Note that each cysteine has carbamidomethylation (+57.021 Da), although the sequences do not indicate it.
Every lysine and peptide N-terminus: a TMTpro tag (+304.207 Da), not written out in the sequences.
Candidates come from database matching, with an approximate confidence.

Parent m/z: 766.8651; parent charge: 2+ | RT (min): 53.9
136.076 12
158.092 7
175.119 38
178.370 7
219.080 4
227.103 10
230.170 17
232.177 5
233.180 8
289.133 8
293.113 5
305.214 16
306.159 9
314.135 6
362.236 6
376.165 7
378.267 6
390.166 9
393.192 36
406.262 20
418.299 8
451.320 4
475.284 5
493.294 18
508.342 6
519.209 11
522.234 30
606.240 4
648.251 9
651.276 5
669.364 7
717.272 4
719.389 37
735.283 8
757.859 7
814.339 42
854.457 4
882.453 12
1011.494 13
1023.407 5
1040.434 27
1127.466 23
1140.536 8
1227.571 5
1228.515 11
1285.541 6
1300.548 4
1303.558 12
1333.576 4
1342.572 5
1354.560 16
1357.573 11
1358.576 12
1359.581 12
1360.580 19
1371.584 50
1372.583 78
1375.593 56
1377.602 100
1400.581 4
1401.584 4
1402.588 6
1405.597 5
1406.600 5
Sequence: TSPEYEESMR - 0.99
Mods: only the fixed ones
Precursor mass error: +0.5 ppm
Bond coverage: 8 of 9
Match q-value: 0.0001
Species: Mus musculus
Neutral mass: 1531.716 Da
Residues whose order the peaks leave open: P3-E4
Marked peaks: Y immonium (136.076), y1-NH3 (158.092), y1 (175.119), y2-NH3 (289.133), intact tag (305.214), y2 (306.159), int. SPE (314.135), y3-NH3 (376.165), a1 (378.267), int. PEY (390.166), y3 (393.192), b1 (406.262), b2-H2O (475.284), b2 (493.294), int. PEYE (519.209), y4 (522.234), int. PEYEE (648.251), y5 (651.276), b4 (719.389), int. PEYEES (735.283), precursor-H2O^2 (757.859), y6 (814.339), a5 (854.457), b5 (882.453), b6 (1011.494), y8-NH3 (1023.407), y8 (1040.434), y9 (1127.466), b7 (1140.536), b8 (1227.571)

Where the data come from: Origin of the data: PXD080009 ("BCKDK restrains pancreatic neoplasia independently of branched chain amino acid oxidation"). The sample comes from Mus musculus. Experimental condition: material: pancreas tissue; extract: phosphopeptide enrichment (Fe-NTA). Digestion enzyme: trypsin. The instrument in this experiment was Orbitrap Fusion Lumos; ions were fragmented by HCD.